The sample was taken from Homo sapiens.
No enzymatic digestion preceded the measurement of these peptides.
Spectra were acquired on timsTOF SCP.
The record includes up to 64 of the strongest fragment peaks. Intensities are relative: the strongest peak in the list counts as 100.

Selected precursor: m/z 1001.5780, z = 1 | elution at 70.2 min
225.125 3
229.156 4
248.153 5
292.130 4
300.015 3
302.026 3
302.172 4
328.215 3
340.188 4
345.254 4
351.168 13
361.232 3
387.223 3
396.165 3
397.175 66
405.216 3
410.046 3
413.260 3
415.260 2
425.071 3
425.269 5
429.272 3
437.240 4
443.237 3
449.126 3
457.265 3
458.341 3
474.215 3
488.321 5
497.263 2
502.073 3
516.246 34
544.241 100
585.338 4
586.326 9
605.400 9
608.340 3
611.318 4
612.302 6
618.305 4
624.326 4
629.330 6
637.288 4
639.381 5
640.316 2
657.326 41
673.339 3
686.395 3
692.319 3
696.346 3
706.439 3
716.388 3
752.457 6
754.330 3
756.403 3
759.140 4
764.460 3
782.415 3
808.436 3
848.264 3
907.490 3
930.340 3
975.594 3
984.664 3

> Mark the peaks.
345.254 [y3 +VKV]; 458.341 [y4 +L]; 605.400 [y5 +F]; 225.125 [b2 +[-17.0265]-QI]; 397.175 [b4 +GD]; 544.241 [b5 +F]; 657.326 [b6 +L]; 756.403 [b7 +V]; 640.316 [b6-NH3]; 516.246 [a5]; 629.330 [a6]; 488.321 [int(FLVK)]

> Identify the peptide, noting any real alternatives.
[-17.0265]-QIGDFLVKV, high

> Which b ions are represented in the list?
b2, b4, b5, b6 and b7.